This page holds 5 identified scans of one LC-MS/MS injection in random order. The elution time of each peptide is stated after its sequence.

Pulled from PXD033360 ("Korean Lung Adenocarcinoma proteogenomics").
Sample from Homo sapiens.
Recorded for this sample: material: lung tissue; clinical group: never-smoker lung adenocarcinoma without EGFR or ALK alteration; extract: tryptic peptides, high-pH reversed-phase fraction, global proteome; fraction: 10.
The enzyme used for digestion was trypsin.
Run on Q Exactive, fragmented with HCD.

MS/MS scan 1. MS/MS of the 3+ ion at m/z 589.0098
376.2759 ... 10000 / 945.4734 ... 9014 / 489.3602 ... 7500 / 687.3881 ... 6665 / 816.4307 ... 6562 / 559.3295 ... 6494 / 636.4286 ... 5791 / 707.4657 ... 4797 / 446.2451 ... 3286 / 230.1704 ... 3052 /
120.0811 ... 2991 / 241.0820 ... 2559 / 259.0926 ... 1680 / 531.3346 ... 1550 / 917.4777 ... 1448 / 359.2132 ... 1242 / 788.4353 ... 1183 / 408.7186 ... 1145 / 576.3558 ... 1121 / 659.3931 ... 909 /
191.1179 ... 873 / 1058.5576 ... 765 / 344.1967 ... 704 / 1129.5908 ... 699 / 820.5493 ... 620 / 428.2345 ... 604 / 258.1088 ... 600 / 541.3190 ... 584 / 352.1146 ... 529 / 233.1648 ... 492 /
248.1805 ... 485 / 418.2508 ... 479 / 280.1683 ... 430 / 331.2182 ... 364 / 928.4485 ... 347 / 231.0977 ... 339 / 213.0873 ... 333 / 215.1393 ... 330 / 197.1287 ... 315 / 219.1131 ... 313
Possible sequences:
  [TMT6plex]-ESLQEEIAFLK[TMT6plex] - confident
Peak identities: y1 at 376.2759, b6 at 945.4734, y2 at 489.3602, b4 at 687.3881, b5 at 816.4307, b3 at 559.3295, y3 at 636.4286, y4 at 707.4657, b2 at 446.2451, intact tag at 230.1704, immonium F at 120.0811, int EE-18 at 241.0820, int EE at 259.0926, a3 at 531.3346, a6 at 917.4777, b1 at 359.2132, a5 at 788.4353, a4 at 659.3931, int AF-28 at 191.1179, b7 at 1058.5576, b8 at 1129.5908, y5 at 820.5493, b2-18 at 428.2345, int QE at 258.1088, b3-18 at 541.3190, a2 at 418.2508, a1 at 331.2182, b6-17 at 928.4485, int EE-28 at 231.0977, int AF at 219.1131
Eluted at 166.5 min

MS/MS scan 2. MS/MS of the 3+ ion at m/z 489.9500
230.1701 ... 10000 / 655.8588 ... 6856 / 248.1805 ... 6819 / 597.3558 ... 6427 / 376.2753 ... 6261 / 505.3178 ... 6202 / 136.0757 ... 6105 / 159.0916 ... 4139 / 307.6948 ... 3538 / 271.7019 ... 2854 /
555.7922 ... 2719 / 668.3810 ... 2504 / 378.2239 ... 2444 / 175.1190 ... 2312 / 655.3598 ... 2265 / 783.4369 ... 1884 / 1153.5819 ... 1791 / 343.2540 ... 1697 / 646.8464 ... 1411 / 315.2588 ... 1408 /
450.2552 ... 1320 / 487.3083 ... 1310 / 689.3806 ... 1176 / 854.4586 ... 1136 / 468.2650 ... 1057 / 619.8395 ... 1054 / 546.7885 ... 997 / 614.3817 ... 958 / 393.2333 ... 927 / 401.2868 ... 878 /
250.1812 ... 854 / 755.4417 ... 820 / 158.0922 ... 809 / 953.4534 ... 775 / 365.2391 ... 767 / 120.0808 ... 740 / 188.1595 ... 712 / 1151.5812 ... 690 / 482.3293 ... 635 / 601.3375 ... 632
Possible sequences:
  [TMT6plex]-IRDWYQ[Deamidated]K[TMT6plex] - confident
Peak identities: intact tag at 230.1701, b3-17 at 597.3558, y1 at 376.2753, y2 at 505.3178, immonium Y at 136.0757, immonium W at 159.0916, b3^2+ at 307.6948, y3 at 668.3810, b4-17 at 783.4369, b1 at 343.2540, a1 at 315.2588, y2-18 at 487.3083, y4 at 854.4586, b6^2+ at 546.7885, b3 at 614.3817, b2^2+ at 250.1812, b2-17 at 482.3293
Eluted at 126.0 min

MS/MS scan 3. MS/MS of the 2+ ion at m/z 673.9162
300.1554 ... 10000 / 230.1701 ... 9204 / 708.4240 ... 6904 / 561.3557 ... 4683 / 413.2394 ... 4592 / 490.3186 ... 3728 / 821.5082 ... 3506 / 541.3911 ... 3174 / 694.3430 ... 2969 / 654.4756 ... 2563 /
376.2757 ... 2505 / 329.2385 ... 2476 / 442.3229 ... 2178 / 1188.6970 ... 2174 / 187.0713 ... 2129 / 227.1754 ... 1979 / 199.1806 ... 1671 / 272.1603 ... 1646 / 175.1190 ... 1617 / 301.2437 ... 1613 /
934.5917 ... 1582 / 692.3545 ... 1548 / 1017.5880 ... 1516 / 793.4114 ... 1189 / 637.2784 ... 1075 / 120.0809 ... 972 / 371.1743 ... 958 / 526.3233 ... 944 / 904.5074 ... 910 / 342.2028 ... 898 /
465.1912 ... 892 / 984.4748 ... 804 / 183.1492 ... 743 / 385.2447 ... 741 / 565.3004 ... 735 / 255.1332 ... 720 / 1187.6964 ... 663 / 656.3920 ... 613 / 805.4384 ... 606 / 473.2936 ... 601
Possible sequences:
  DALLLIFANK[TMT6plex] - fairly confident
  DAIILIFANK[TMT6plex] - doubtful
These differ only by I and L, which have the same mass.
Peak identities for the leading candidate: b3 at 300.1554, intact tag at 230.1701, y4 at 708.4240, y3 at 561.3557, b4 at 413.2394, y2 at 490.3186, y5 at 821.5082, y1 at 376.2757, b2 at 187.0713, int LL at 227.1754, int LL-28 at 199.1806, a3 at 272.1603, y6 at 934.5917, immonium F at 120.0809, b5 at 526.3233, a4 at 385.2447, y2-17 at 473.2936
Eluted at 171.6 min

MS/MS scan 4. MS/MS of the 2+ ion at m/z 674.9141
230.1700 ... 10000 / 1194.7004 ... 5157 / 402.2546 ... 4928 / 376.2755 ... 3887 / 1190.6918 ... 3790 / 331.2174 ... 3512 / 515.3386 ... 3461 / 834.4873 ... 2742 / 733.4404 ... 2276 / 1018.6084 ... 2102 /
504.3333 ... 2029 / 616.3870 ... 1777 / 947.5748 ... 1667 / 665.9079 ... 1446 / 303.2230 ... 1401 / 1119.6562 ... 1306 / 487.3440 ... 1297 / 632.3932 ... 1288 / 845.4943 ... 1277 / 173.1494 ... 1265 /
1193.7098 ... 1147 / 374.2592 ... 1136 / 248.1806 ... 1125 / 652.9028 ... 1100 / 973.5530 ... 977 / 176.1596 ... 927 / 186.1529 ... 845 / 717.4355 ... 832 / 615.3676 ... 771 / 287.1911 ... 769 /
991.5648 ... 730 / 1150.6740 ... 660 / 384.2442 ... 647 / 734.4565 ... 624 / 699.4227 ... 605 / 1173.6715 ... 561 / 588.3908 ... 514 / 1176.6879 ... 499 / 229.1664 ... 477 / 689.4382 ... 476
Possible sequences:
  [TMT6plex]-TALTTQQK[TMT6plex] - confident
Peak identities: intact tag at 230.1700, b2 at 402.2546, y1 at 376.2755, b1 at 331.2174, b3 at 515.3386, y5 at 834.4873, y4 at 733.4404, y7 at 1018.6084, y2 at 504.3333, b4 at 616.3870, y6 at 947.5748, precursor-18^2+ at 665.9079, a1 at 303.2230, a3 at 487.3440, y3 at 632.3932, b6 at 845.4943, a2 at 374.2592, b7 at 973.5530, b5 at 717.4355, y3-17 at 615.3676, b2-18 at 384.2442, b5-18 at 699.4227, a4 at 588.3908, a5 at 689.4382
Eluted at 99.1 min

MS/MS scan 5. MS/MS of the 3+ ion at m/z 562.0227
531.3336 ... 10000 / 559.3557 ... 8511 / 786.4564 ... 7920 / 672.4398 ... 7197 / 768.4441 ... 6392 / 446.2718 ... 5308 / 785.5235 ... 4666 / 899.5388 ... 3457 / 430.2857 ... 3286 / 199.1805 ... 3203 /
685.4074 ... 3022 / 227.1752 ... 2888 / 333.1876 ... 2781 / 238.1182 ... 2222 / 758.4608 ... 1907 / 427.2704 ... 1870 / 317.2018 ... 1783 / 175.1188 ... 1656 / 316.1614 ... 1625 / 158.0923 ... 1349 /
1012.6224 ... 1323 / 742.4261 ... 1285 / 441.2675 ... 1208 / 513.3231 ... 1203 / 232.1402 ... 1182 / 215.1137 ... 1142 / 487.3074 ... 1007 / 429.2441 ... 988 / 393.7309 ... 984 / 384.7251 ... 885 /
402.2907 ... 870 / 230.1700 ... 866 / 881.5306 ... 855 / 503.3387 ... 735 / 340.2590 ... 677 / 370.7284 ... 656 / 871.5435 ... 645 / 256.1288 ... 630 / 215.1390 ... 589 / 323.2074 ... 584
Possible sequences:
  [TMT6plex]-SITPGTILIILTGR - confident
Peak identities: b3 at 531.3336, y5 at 559.3557, b6 at 786.4564, y6 at 672.4398, b6-18 at 768.4441, y4 at 446.2718, y7 at 785.5235, b7 at 899.5388, b2 at 430.2857, int IL-28 at 199.1805, b5 at 685.4074, int IL at 227.1752, y3 at 333.1876, int TPG-18 at 238.1182, a6 at 758.4608, b1 at 317.2018, y1 at 175.1188, y3-17 at 316.1614, y1-17 at 158.0923, b8 at 1012.6224, b3-18 at 513.3231, y2 at 232.1402, y2-17 at 215.1137, y4-17 at 429.2441, a2 at 402.2907, intact tag at 230.1700, b7-18 at 881.5306, a3 at 503.3387, int ILI at 340.2590, a7 at 871.5435, int TPG at 256.1288, int IT at 215.1390
Eluted at 180.5 min